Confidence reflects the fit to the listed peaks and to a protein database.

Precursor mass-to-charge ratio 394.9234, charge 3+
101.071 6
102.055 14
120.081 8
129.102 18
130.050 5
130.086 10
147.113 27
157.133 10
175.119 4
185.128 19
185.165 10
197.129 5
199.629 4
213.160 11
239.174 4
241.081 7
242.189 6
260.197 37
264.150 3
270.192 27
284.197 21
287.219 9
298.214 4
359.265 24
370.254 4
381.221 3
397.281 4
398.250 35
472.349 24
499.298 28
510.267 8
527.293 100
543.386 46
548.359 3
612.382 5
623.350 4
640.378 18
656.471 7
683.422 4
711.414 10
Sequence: RLQELALVLK (firm, 99%)
Mods: none; Precursor mass error: -1.0 ppm; Matched intensity: 91%; Bond coverage: 8 of 9; From protein: Transmembrane protein 120A (Tmem120a, Q8C1E7); Protein positions: 57-66; Species: Mus musculus; Neutral mass: 1181.748 Da
Interpreted peaks: imm. Q = 101.071, imm. E = 102.055, y(1)-H2O = 129.102, y(1)-NH3 = 130.086, y(1) = 147.113, internal-LA-CO = 157.133, internal-LA = 185.128, internal-LV-CO = 185.165, b(3)++ = 199.629, internal-LV = 213.160, y(2) = 260.197, b(4)++ = 264.150, b(2) = 270.192, internal-ALV = 284.197, internal-LAL = 298.214, y(3) = 359.265, a(3) = 370.254, b(3)-NH3 = 381.221, internal-LALV = 397.281, b(3) = 398.250, y(4) = 472.349, a(4) = 499.298, b(4)-NH3 = 510.267, b(4) = 527.293, y(5) = 543.386, a(5) = 612.382, b(5)-NH3 = 623.350, b(5) = 640.378, y(6) = 656.471, a(6) = 683.422, b(6) = 711.414

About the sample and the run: Sample from Mus musculus. The sample: genotype: wild type; material: intestine; extract: integral membrane fraction (carbonate-extracted); time: adult. Digestion of the proteins employed trypsin.